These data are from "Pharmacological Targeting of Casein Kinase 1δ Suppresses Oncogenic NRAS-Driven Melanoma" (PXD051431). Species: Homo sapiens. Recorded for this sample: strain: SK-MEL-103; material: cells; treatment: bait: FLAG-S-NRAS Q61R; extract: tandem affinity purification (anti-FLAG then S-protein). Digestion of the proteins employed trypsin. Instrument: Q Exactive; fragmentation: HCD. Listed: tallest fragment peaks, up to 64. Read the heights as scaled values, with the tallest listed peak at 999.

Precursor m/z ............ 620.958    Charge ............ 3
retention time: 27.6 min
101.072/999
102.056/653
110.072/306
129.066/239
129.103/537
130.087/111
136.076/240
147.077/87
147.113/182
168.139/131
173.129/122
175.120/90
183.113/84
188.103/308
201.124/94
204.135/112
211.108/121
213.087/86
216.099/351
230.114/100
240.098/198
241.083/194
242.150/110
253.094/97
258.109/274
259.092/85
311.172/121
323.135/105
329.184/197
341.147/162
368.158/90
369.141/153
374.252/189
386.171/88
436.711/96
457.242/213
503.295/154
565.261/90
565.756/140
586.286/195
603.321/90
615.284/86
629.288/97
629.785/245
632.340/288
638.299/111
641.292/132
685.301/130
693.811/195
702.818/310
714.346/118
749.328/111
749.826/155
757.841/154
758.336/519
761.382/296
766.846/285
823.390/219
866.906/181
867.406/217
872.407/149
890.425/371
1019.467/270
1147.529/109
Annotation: no ion series assigned
Putative IDs: not identified
Observed mass: 1859.852 Da